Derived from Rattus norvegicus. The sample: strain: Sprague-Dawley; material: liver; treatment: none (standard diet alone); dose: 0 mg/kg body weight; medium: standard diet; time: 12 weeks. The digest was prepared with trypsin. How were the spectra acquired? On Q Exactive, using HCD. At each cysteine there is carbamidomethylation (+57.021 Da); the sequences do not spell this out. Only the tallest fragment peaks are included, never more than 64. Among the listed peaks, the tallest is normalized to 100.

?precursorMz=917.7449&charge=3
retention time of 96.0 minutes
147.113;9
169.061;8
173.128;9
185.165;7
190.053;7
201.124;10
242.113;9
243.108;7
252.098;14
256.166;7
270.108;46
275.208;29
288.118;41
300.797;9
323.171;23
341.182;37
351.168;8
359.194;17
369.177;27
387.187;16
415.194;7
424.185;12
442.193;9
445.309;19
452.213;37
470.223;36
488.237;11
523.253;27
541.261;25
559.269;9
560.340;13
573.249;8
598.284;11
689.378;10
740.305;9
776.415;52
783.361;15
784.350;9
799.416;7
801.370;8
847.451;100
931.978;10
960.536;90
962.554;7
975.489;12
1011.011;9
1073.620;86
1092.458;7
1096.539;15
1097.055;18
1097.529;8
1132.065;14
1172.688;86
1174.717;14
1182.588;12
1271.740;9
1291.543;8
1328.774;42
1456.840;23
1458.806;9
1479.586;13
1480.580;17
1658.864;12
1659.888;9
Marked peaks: 147.113 y1; 190.053 b1; 1480.580 b12
Peptide call: (ac)-M(ox)DGYQRPCDEIGFNAEEAHNIVK (about even, 60%)
Neutral mass: 2750.213 Da